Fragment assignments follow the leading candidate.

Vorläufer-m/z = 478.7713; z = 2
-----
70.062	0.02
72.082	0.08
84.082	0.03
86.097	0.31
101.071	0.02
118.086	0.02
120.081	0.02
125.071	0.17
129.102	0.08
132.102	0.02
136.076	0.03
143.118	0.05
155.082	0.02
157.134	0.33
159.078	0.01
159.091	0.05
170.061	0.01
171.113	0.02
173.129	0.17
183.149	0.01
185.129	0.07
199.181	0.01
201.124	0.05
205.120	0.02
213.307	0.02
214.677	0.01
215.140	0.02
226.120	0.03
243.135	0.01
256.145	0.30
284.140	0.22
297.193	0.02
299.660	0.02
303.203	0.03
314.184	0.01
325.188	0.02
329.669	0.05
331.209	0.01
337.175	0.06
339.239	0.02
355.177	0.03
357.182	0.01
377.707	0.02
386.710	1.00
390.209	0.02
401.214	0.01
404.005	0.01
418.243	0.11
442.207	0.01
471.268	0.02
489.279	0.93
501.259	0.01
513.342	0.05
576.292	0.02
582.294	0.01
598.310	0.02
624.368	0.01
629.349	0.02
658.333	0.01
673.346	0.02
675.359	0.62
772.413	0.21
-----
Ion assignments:
118.086,y1+
331.209,y3+
418.243,y4+
489.279,y5+
675.359,y6+
772.413,y7+
386.710,y7++
185.129,b2+
314.184,y3-NH3+
401.214,y4-NH3+
471.268,y5-H2O+
658.333,y6-NH3+
329.669,y6-NH3++
377.707,y7-H2O++
157.134,a2+
159.078,int. AS
256.145,int. PW-CO
284.140,int. PW
355.177,int. PWA
442.207,int. PWAS
501.259,int. WASR
598.310,int. PWASR
72.082,V immonium
86.097,L/I immonium
159.091,W immonium
Best match: ALPWASRGV [secure]
Monoisotopic mass: 955.5240 Da
Precursor mass error: +4.3 ppm
Matched intensity: 79%
Backbone bonds with an ion: 6 of 8
Taxon: Homo sapiens
Residues the ladder does not order: A1-L2, R7-G8

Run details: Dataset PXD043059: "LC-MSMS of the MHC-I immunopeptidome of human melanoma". Sampled organism(s): Homo sapiens. The sample: extract: MHC class I immunoprecipitated peptides. The samples were not digested with a protease. Data acquired on orbitrap.